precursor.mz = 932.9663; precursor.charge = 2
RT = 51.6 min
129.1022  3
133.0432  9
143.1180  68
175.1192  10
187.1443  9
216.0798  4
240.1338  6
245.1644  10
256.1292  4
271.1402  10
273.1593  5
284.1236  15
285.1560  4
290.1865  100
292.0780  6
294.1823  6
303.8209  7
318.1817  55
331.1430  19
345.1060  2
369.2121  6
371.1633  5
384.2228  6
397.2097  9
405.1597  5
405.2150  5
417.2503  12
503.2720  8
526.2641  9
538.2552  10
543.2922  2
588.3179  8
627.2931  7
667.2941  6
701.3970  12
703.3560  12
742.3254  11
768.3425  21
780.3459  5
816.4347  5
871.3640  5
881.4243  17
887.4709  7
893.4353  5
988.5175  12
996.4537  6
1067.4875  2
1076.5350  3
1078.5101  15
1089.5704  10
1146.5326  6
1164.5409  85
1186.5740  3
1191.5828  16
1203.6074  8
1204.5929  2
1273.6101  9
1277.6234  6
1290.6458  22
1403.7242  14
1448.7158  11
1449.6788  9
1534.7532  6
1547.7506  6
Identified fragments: 294.1823 (y(2)), 538.2552 (y(4)), 667.2941 (y(5)), 768.3425 (y(6)), 881.4243 (y(7)), 996.4537 (y(8)), 1067.4875 (y(9)), 1164.5409 (y(10)), 1277.6234 (y(11)), 1547.7506 (y(14)), 318.1817 (b(2)), 417.2503 (b(3)), 588.3179 (b(5)), 701.3970 (b(6)), 129.1022 (y(1)-H2O), 405.2150 (y(3)-H2O), 1146.5326 (y(10)-H2O), 143.1180 (a(1)), 290.1865 (a(2)), 271.1402 (internal-VGN), 284.1236 (internal-PAD), 285.1560 (internal-GNL), 384.2228 (internal-VGNL), 397.2097 (internal-LPAD)
Rank 1: (cam)-LFVGNLPADITEDEFK (75%); alternatively another sequence or form (25%)
Observed mass: 1863.918 Da

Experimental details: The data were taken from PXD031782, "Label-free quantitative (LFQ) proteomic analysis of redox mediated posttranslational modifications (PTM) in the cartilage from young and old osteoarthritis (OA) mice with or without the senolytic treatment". Sample organism: Mus musculus. Sample conditions: strain: C57BL/6; material: knee joint cartilage; health: osteoarthritis (anterior cruciate ligament transection). Digestion of the proteins employed trypsin. Instrument for these spectra: Q Exactive HF.